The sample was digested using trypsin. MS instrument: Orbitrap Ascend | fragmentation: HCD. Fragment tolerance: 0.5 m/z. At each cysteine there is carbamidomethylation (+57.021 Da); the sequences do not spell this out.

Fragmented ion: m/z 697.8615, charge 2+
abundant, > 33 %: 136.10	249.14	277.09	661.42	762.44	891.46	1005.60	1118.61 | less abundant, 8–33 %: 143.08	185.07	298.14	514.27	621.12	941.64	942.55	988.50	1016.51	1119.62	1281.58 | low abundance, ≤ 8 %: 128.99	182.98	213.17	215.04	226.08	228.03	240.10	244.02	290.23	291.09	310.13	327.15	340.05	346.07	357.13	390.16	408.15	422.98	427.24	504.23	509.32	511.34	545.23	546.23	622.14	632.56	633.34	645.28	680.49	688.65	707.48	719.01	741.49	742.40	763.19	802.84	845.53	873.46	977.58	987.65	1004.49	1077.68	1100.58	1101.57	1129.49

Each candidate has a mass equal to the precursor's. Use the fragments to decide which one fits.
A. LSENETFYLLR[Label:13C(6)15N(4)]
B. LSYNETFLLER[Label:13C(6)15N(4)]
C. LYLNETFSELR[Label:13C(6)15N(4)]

LYLNETFSELR[Label:13C(6)15N(4)], candidate C. Tally of matched b and y ions: 3 for A, 3 for B and 14 for C.

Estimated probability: 0.99
Labelled peaks: 1118.61 is y9, 1005.60 is y8, 249.14 is a2, 762.44 is y6, 136.10 is imm(Y), 891.46 is y7, 277.09 is b2, 661.42 is y5, 185.07 is y1, 514.27 is y4, 298.14 is y2, 1281.58 is y10, 988.50 is y8-NH3, 1119.62 is y9 isotope, 873.46 is y7-H2O, 1101.57 is y9-NH3, 1100.58 is y9-H2O, 390.16 is b3, 504.23 is b4, 427.24 is y3